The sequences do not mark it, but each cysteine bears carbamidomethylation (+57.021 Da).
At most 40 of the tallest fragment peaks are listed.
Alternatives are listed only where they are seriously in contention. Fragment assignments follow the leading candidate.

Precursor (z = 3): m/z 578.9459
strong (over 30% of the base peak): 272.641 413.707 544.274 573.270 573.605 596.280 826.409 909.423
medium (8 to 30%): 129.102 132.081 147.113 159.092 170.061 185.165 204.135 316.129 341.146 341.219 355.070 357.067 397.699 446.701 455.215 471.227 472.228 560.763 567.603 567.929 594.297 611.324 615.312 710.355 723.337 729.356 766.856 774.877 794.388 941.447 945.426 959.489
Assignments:
* 147.113 = y1 +K
* 204.135 = y2 +G
* 544.274 = y6
* 272.641 = y6++
* 615.312 = y7 +A
* 729.356 = y8 +N
* 826.409 = y9 +P
* 413.707 = y9++
* 941.447 = y10 +D
* 471.227 = y10++
* 710.355 = y14++
* 774.877 = y15++ +E
* 316.129 = b2 +WE
* 472.228 = b3 +R
* 794.388 = b6 +PPQ
* 397.699 = b6++
* 909.423 = b7 +D
* 455.215 = b7++
* 560.763 = b9++ +PN
* 596.280 = b10++ +A
* 129.102 = y1-H2O
* 446.701 = b7-NH3++
* 573.270 = p-NH3+++
* 341.146 = int PQD
* 159.092 = immonium W
* 573.605 = p-NH3+++ iso1
ID: WERPPQDPNAPGADGK, probability 0.99
Explained intensity: 80%
Backbone bonds with an ion: 10 of 15
Taxon: Homo sapiens
Measured neutral mass: 1733.816 Da

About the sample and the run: The sample originates from Homo sapiens. Spectra were acquired by HCD fragmentation.